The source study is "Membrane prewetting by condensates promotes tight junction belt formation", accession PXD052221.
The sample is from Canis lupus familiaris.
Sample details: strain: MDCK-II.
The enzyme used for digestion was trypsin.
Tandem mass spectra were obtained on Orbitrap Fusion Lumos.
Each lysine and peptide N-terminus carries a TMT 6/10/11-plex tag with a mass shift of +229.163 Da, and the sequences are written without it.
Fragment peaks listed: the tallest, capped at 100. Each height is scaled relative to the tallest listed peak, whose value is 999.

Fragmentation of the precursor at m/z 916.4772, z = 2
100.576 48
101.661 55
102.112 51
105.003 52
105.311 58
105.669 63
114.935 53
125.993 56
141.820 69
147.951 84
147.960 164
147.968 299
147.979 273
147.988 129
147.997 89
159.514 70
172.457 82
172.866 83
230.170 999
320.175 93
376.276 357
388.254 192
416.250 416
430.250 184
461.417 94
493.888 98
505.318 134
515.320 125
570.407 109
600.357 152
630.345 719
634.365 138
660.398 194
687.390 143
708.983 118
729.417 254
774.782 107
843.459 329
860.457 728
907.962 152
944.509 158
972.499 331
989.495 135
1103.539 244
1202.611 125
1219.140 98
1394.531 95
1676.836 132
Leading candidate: WVDVNEPEEEK
Certainty: 0.99
Molecular formula: C76[13C]8H128N16[15N]2O27
Precursor mass error: -0.4 ppm
Matched intensity: 62%
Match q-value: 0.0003
Residues whose order the peaks leave open: P7-E8
Assigned peaks: cleaved tag at 230.170, y1 at 376.276, a1 at 388.254, b1 at 416.250, y2 at 505.318, b2 at 515.320, b3 at 630.345, y3 at 634.365, b4 at 729.417, b5 at 843.459, y5 at 860.457, precursor-NH3^2 at 907.962, a6 at 944.509, b6 at 972.499, y6 at 989.495, y7 at 1103.539, y8 at 1202.611